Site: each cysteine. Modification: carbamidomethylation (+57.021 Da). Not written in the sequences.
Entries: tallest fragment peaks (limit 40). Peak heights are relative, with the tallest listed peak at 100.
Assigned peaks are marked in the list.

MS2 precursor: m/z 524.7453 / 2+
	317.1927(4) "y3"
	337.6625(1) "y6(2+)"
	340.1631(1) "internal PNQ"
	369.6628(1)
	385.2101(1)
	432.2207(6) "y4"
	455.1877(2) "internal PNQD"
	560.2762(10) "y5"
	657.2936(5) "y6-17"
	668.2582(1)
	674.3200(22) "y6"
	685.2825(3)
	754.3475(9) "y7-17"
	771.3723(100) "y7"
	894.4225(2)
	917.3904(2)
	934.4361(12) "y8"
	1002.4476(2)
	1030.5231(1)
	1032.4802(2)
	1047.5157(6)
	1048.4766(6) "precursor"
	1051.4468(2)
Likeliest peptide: GGYPNQDAAR
How sure: very strong
Modified residues: none | Error: +2.5 ppm | Matched intensity: 89% | Bonds covered: 6 of 9 | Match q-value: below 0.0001 | Observed mass: 1047.476 Da | Order not fixed by the main ion series: A8-R10

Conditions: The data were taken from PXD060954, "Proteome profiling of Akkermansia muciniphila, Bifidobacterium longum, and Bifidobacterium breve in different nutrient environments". The sample was sourced from Akkermansia muciniphila ATCC BAA-835. Conditions of this sample: strain: ATCC BAA-835; treatment: monoculture; medium: BHI base medium; material: cell pellet; time: 24 h. The proteins had been digested by trypsin. The mass spectrometer was timsTOF Pro.